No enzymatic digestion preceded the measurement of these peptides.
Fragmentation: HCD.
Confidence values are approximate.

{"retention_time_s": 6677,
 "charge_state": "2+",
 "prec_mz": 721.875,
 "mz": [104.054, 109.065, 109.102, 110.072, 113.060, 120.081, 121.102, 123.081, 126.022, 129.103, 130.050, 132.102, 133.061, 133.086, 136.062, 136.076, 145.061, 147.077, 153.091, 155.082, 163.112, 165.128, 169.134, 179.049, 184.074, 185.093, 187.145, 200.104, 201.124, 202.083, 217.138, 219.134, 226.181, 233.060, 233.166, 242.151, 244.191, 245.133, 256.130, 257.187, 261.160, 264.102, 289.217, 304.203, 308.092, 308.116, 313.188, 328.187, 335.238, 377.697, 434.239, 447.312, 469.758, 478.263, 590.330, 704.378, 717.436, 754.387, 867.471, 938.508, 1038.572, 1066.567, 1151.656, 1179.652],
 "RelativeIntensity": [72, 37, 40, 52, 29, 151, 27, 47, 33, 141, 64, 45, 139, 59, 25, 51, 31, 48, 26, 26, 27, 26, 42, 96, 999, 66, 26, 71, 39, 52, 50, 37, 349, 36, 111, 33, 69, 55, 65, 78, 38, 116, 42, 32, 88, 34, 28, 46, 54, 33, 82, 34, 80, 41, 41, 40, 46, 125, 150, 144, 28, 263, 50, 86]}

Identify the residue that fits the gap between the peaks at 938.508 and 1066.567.
Difference 128.059, in line with glutamine (Q) (residue mass 128.059).

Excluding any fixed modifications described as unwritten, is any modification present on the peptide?
Yes, the peptide has acetylation on the N-terminus.

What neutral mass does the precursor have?
1441.735 Da, where the mass equals 2 times (m/z − 1.00728).

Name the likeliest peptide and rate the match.
1. (+42.01)-AAAVRQDLAQLMN - firm

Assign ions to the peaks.
mz,ion
104.054,imm(M)
133.061,y1
185.093,b2
242.151,AAV internal
256.130,b3
264.102,y2
313.188,LAQ internal
377.697,b7(2+)
434.239,b8(2+)
469.758,b9(2+)
590.330,b11(2+)
754.387,b7
867.471,b8
938.508,b9
1038.572,a10
1066.567,b10
1151.656,a11
1179.652,b11

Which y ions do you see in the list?
y1 and y2.

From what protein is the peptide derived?
COP9 signalosome complex subunit 4 (Cops4, O88544), residues 2 to 14.